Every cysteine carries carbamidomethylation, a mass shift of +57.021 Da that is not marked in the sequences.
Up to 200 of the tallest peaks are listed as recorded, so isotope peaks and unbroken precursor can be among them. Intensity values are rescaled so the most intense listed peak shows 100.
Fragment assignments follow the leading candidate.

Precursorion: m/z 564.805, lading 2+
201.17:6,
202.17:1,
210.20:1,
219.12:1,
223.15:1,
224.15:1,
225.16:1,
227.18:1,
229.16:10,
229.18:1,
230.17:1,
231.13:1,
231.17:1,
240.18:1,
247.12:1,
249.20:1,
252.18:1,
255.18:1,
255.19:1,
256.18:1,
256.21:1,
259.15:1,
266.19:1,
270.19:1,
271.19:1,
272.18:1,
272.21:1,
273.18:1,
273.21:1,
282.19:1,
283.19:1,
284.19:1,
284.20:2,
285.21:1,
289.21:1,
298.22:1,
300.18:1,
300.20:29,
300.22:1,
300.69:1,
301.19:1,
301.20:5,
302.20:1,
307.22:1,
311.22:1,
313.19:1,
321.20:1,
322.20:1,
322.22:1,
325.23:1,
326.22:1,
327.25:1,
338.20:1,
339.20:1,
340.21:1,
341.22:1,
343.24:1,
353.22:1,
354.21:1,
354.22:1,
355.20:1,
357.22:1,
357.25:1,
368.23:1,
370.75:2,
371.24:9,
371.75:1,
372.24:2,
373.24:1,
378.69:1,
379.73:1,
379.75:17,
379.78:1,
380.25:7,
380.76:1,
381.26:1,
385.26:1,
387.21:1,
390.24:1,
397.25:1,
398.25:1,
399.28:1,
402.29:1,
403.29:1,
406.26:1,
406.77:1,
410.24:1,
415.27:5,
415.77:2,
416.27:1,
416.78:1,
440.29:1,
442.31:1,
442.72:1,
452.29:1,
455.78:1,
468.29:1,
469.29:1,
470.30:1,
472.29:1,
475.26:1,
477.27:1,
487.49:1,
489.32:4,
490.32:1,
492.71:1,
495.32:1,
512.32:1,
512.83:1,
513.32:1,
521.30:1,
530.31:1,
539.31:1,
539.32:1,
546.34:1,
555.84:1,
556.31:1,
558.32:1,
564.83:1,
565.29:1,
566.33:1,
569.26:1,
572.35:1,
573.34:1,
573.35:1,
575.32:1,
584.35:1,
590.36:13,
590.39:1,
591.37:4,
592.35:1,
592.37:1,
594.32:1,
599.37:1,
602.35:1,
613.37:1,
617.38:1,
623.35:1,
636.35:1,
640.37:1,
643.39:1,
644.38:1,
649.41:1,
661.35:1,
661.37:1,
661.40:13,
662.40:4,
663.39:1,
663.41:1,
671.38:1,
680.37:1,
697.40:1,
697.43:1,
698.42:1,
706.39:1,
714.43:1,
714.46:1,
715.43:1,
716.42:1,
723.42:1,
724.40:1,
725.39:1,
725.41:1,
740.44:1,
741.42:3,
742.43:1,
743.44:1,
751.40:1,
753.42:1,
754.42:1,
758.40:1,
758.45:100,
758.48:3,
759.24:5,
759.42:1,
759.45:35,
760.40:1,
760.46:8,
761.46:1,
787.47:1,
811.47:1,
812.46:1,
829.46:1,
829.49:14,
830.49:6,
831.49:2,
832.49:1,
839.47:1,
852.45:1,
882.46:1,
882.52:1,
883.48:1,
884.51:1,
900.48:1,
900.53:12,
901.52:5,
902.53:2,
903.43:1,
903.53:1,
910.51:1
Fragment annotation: nothing assigned
Best hit: not identified
Observed mass: 1127.595 Da

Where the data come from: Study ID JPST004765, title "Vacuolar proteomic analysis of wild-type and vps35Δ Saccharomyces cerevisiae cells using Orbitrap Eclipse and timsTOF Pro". The specimen is from Saccharomyces cerevisiae. Sample conditions: strain: BY4741; material: isolated vacuoles; genotype: vps35 deletion; time: stationary phase. Proteolysis: trypsin. Fragment masses are of low resolution, good to about 0.5 m/z.